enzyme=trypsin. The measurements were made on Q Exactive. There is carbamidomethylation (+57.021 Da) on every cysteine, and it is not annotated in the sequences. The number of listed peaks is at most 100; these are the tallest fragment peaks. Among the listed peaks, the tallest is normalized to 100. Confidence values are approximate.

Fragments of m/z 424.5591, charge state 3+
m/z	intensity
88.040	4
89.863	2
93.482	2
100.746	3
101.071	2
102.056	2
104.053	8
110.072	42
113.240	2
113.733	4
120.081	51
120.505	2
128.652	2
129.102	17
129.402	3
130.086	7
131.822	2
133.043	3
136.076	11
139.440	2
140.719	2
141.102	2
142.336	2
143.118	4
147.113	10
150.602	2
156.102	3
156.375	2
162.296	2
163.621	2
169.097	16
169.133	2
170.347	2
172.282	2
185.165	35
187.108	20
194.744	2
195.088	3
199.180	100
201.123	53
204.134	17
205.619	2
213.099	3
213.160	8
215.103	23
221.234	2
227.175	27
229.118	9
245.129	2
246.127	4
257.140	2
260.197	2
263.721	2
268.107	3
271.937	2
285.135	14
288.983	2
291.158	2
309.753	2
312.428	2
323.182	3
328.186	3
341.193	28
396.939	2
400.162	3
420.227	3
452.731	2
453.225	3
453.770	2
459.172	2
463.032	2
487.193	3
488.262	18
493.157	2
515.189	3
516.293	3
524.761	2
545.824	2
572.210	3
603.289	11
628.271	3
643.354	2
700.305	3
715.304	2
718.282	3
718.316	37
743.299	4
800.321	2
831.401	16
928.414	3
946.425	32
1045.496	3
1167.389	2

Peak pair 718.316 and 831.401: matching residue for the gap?
The gap equals 113.085 and corresponds to leucine or isoleucine (L/I), which has a residue mass of 113.084.

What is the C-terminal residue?
K = lysine.

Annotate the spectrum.
y1 +K 147.113, y2 +G 204.134, y3 +H 341.193, y4 +F 488.262, y5 +D 603.289, y6 +D 718.316, y7 +I 831.401, y8 +D 946.425, y9 +V 1045.496, b2 +LL 227.175, y1-H2O 129.102, y1-NH3 130.086, y2-NH3 187.108, y3-H2O 323.182, y6-H2O 700.305, y8-H2O 928.414, a2 199.180, LV-CO internal 185.165, HG internal 195.088, DI-CO internal 201.123, LV internal 213.160, VD internal 215.103, DI internal 229.118, FH-CO internal 257.140, FH internal 285.135, LVD internal 328.186, DFH internal 400.162, DIDD internal 459.172, DDFH internal 515.189, immonium D 88.040, immonium H 110.072, immonium F 120.081

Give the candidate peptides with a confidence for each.
LLVDIDDFHGK [99%]

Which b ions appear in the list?
b2.

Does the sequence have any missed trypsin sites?
No site was missed.

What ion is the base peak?
The signal at m/z 199.180 corresponds to a2, namely the first 2 residues (LL), charge 1+, minus CO.

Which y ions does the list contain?
y1, y2, y3, y4, y5, y6, y7, y8 and y9.